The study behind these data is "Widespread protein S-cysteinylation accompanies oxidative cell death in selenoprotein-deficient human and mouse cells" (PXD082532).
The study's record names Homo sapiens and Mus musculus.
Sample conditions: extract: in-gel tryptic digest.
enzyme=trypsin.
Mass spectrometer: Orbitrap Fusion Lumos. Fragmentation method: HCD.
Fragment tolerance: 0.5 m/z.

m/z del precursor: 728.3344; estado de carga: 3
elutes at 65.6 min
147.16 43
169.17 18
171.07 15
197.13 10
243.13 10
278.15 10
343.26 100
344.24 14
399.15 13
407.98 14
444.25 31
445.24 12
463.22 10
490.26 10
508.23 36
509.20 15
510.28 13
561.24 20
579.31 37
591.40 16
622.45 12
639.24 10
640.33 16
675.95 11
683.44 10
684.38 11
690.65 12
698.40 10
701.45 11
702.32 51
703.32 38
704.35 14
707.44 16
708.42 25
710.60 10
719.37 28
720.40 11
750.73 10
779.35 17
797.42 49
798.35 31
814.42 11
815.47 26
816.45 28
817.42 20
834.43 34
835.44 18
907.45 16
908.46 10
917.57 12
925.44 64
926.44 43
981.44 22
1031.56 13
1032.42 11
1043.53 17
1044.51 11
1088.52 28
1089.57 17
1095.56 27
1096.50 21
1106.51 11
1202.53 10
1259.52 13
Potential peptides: not identified
Precursor neutral mass: 2181.981 Da